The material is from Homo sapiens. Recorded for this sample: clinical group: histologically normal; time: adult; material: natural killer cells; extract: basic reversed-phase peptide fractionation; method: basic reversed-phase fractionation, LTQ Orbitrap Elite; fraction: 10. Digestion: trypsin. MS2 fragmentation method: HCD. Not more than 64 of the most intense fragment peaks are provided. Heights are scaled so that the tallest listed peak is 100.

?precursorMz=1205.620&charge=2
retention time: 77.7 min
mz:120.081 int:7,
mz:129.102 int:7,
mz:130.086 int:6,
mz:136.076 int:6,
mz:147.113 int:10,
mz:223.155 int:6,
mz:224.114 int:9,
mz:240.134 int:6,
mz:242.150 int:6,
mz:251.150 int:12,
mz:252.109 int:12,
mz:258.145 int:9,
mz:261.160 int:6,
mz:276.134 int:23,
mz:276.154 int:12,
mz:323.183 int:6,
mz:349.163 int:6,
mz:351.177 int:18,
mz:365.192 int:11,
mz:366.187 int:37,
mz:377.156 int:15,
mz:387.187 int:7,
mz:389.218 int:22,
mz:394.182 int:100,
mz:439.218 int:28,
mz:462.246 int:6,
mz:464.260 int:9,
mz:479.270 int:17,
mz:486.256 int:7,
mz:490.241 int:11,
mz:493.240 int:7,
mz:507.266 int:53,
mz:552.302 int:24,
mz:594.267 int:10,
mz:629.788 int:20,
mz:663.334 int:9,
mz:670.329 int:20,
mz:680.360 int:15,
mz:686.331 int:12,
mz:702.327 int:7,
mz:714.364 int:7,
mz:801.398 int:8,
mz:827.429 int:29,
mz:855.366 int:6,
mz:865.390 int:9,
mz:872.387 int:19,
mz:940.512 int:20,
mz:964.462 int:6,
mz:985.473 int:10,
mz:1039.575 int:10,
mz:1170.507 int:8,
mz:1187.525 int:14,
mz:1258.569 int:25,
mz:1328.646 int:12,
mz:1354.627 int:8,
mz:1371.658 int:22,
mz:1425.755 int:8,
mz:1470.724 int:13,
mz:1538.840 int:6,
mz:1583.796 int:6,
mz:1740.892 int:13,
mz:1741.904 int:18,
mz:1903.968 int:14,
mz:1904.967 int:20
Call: (carb)-VNHLYSDLSDALVIFQLYEK 0.99
Modifications: carbamylation on the N-terminus
Chemical formula: C111H168N26O34
Calculated mass: 2409.2216 Da
Explained intensity: 88%
Backbone bonds with an ion: 15 of 19
From protein: Plastin-2 (LCP1, P13796)
Residues: 413-432
Neutral mass: 2409.225 Da
Matched peaks: 147.11 is y1, 276.15 is y2, 439.22 is y3, 552.30 is y4, 680.36 is y5, 827.43 is y6, 940.51 is y7, 1039.58 is y8, 1425.76 is y12, 1538.84 is y13, 1740.89 is y15, 1903.97 is y16, 394.18 is b3, 507.27 is b4, 670.33 is b5, 872.39 is b7, 985.47 is b8, 1187.53 is b10, 594.27 is b10(2+), 1258.57 is b11, 629.79 is b11(2+), 1371.66 is b12, 686.33 is b12(2+), 1470.72 is b13, 1583.80 is b14, 129.10 is y1-18, 130.09 is y1-17, 258.15 is y2-18, 663.33 is y5-17, 377.16 is b3-17, 490.24 is b4-17, 855.37 is b7-17, 1170.51 is b10-17, 1354.63 is b12-17, 366.19 is a3, 479.27 is a4, 223.16 is internal HL-28, 224.11 is internal NH-28, 242.15 is internal QL, 251.15 is internal HL, 252.11 is internal NH, 261.16 is internal IF, 276.13 is internal FQ, 365.19 is internal NHL, 387.19 is internal LSDA, 389.22 is internal IFQ, 120.08 is Imm-F, 136.08 is Imm-Y, 1741.90 is y15 M+1, 1904.97 is y16 M+1